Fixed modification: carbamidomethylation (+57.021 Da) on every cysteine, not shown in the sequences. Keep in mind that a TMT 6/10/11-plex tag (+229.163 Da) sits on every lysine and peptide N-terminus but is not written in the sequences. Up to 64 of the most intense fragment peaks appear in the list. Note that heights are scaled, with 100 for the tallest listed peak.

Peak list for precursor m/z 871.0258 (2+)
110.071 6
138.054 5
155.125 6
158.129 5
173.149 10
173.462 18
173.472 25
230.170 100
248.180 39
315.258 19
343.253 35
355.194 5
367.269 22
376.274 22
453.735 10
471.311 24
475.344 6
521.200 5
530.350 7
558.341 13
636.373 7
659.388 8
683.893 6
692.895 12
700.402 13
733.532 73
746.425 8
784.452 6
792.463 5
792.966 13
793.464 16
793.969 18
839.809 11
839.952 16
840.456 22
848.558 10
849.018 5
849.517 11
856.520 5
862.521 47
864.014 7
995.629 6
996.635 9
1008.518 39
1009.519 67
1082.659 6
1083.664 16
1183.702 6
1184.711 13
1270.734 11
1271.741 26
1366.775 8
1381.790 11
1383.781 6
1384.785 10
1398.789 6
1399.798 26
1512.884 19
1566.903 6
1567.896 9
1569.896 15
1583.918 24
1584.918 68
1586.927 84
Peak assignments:
376.274 → y1 +K
733.532 → y2 +K
848.558 → y3 +D
995.629 → y4 +F
1082.659 → y5 +S
1183.702 → y6 +T
1270.734 → y7 +S
1398.789 → y8 +Q
343.253 → b1 +L
471.311 → b2 +Q
558.341 → b3 +S
659.388 → b4 +T
746.425 → b5 +S
1008.518 → b7 +FD
315.258 → a1
530.350 → a3
230.170 → cleaved tag
Match: LQSTSFDKK [confident]
Modifications: only the fixed ones; Precursor error: -1.1 ppm; Bond coverage: 8 of 8; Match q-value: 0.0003; Protein's organism: Chaetomium thermophilum

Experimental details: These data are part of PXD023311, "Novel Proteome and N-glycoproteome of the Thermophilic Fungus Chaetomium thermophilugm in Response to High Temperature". The sample was prepared from Thermochaetoides thermophila. Protein digestion was performed with trypsin. Instrument = Q Exactive Plus; fragmentation = HCD.